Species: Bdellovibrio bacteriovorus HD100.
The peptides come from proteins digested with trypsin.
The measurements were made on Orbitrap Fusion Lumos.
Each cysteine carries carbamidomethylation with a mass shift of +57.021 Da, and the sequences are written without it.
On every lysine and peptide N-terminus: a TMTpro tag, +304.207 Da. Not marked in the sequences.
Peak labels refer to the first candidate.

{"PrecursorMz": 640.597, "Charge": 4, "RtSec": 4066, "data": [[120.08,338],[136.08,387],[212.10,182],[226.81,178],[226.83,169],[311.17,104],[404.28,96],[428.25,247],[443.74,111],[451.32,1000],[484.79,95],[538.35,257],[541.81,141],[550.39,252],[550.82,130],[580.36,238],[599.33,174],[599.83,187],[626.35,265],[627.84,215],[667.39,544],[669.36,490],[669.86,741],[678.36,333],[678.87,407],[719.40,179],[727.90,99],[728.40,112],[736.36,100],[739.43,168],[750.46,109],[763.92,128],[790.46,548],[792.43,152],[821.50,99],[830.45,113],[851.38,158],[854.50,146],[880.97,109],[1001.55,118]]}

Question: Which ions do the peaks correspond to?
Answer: imm F = 120.08 | imm Y = 136.08 | b1 = 404.28 | b5++ = 428.25 | y1 = 451.32 | b6++ = 484.79 | b7++ = 541.81 | y2 = 580.36 | b8++ = 599.33 | b8++ M+1 = 599.83 | b9++ = 627.84 | y3 = 667.39 | b10-H2O++ = 669.36 | b10-H2O++ M+1 = 669.86 | b10++ = 678.36 | b10++ M+1 = 678.87 | b11++ = 727.90 | b11++ M+1 = 728.40 | y4 = 830.45

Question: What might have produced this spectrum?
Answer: VTHVNLNDGTVAGFYSEK
Assignment confidence: very strong

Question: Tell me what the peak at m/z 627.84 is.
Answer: The peak at m/z 627.84 is the ion b9++, which here means the first 9 residues (VTHVNLNDG), charge 2+.

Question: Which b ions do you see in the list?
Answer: b1, b5, b6, b7, b8, b9, b10 and b11.

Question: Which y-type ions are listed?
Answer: y1, y2, y3 and y4.